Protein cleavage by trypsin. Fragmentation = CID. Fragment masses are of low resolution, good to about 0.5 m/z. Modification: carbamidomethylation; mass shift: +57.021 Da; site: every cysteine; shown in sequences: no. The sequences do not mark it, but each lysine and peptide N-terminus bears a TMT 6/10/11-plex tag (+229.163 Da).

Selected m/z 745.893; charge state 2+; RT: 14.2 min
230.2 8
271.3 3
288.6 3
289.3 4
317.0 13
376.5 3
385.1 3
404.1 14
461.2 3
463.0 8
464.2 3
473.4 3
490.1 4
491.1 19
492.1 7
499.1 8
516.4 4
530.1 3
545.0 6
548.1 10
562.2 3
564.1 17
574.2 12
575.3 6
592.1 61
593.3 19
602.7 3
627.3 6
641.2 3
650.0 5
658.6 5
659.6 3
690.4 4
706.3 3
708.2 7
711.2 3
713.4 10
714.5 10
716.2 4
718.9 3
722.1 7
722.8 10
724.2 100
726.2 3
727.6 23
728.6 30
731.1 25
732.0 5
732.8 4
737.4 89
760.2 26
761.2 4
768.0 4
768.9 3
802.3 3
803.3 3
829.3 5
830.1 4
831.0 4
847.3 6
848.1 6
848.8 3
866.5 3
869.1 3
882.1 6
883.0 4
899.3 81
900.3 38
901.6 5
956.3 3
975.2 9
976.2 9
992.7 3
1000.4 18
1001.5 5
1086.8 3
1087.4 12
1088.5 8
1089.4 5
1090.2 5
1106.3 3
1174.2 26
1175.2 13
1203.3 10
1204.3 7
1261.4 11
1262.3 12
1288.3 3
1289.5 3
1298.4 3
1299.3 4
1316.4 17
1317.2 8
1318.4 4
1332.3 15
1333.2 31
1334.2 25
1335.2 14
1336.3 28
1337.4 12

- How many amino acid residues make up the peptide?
  Length: 12 residues.

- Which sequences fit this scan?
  {"SSSTPASQNNLR": "99%"}

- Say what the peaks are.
  802.3 y7, 899.3 y8, 1000.4 y9, 1087.4 y10, 317.0 b1, 404.1 b2, 491.1 b3, 592.1 b4, 760.2 b6, 847.3 b7, 975.2 b8, 1089.4 b9, 1203.3 b10, 1316.4 b11, 385.1 y3-NH3, 499.1 y4-NH3, 574.2 b4-H2O, 829.3 b7-H2O, 1298.4 b11-H2O, 564.1 a4, 492.1 b3 M+1, 575.3 b4-H2O M+1, 593.3 b4 M+1, 761.2 b6 M+1, 900.3 y8 M+1, 1001.5 y9 M+1, 1088.5 y10 M+1, 1204.3 b10 M+1, 1317.2 b11 M+1

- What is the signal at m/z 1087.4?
  m/z 1087.4 corresponds to y10, i.e. the last 10 residues (STPASQNNLR), charge 1+.